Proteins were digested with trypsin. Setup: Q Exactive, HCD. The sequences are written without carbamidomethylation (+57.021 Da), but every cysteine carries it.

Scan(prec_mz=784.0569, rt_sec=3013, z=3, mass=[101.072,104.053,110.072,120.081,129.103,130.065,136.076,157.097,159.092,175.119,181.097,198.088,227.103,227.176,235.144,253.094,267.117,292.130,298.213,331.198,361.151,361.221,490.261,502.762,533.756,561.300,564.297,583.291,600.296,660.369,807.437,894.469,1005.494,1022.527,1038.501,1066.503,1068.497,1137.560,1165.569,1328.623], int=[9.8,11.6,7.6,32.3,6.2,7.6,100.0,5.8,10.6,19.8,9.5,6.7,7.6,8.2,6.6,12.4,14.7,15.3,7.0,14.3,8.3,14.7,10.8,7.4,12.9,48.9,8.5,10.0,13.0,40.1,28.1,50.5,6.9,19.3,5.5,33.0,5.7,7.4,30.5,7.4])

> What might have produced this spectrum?
MYLRPEFEVYQSFVAESVR (prob. 99%)

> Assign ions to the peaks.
{"136.076": "imm(Y)", "894.469": "y8", "561.300": "y5", "660.369": "y6", "1066.503": "b8", "120.081": "imm(F)", "1165.569": "b9", "807.437": "y7", "175.119": "y1", "1022.527": "y9", "292.130": "YQ internal", "361.221": "y3", "267.117": "a2", "533.756": "b8^2+", "104.053": "imm(M)", "490.261": "y4", "583.291": "b9^2+", "101.072": "imm(Q)", "564.297": "b4", "227.103": "PE internal", "502.762": "y9-H2O^2+", "1005.494": "y9-NH3"}